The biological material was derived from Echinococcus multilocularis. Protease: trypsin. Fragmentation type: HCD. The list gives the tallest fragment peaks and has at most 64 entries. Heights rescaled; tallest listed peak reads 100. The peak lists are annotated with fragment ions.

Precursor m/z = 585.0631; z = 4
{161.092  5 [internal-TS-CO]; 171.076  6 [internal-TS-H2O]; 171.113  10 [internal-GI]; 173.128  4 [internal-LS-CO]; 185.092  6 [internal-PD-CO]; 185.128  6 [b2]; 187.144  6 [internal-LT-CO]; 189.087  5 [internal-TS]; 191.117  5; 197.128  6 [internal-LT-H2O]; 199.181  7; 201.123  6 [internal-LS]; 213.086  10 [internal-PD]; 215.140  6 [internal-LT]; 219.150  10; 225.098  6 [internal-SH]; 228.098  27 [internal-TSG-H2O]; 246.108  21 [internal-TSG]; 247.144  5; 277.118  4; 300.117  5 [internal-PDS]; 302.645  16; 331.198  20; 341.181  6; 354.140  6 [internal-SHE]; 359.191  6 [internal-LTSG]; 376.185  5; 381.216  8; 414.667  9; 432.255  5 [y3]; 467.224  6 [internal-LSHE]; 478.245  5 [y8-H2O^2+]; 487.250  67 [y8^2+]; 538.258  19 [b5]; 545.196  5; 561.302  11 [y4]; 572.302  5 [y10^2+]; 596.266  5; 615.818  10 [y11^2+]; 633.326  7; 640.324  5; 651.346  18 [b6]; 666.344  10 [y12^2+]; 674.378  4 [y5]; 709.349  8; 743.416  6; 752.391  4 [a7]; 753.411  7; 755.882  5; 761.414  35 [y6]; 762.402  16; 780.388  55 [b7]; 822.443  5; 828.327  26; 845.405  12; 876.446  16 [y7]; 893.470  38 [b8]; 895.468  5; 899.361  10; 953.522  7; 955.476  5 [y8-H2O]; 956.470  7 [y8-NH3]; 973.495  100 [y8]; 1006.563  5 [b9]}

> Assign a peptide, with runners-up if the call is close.
* ALSHELELLTSGIPDSLEREK (0.99)

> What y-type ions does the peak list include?
y3, y4, y5, y6, y7, y8, y10, y11 and y12.